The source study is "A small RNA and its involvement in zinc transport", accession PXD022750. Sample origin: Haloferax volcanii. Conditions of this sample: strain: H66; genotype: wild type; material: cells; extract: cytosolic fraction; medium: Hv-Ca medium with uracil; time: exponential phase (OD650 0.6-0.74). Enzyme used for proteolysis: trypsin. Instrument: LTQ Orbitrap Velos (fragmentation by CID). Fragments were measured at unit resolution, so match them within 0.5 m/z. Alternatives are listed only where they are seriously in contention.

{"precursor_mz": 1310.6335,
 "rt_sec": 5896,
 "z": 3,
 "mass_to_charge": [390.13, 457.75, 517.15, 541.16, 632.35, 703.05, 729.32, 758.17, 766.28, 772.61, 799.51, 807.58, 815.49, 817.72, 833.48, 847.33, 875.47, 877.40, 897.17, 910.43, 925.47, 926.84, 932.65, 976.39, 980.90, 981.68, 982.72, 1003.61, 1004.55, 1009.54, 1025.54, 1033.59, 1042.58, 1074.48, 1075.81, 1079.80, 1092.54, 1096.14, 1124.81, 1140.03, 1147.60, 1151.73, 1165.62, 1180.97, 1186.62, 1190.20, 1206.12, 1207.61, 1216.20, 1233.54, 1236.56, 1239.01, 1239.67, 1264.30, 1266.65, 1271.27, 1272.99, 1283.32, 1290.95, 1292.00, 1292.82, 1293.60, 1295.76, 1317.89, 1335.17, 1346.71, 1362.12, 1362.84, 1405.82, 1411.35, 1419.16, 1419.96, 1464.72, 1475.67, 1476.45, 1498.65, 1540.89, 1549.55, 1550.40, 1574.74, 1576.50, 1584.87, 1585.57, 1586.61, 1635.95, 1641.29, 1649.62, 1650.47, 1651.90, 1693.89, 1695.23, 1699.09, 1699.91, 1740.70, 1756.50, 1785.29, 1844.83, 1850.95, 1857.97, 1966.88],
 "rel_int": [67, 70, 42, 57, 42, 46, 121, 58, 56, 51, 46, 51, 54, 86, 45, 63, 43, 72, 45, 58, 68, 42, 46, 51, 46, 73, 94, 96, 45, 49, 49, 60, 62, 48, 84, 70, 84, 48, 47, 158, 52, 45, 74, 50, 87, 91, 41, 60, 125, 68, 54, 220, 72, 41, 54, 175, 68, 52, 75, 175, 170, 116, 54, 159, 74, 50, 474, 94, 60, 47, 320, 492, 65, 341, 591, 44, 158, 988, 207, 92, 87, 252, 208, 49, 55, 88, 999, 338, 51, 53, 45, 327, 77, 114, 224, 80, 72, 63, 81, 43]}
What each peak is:
m/z 632.35: b6
m/z 799.51: y8-H2O
m/z 925.47: y18 2+
m/z 932.65: y9
m/z 1003.61: y10
m/z 1004.55: y10 iso1
m/z 1074.48: b10-H2O
m/z 1092.54: b10
m/z 1096.14: y21 2+
m/z 1140.03: y22 2+
m/z 1190.20: y34 3+
m/z 1207.61: b11
m/z 1239.01: y35 3+
m/z 1362.12: y26 2+
m/z 1419.16: y27 2+
m/z 1475.67: y28 2+
m/z 1549.55: y29 2+
m/z 1584.87: y30 2+
m/z 1649.62: y31 2+
m/z 1651.90: b15
m/z 1699.09: y32 2+
m/z 1740.70: b33-H2O 2+
m/z 1857.97: y35 2+
m/z 1966.88: b18
Leading candidate: DVFGNVEAFLDSEEVSDLIGSELELAFADSPSDVGKK isolated at M+1 (confidence 85%)
PTMs: none; Measured neutral mass: 3928.879 Da (M+1 peak); Order taken from the database: D1-V2, G4-N5, S12-V15, D17-L18, G20-F27, D29-K37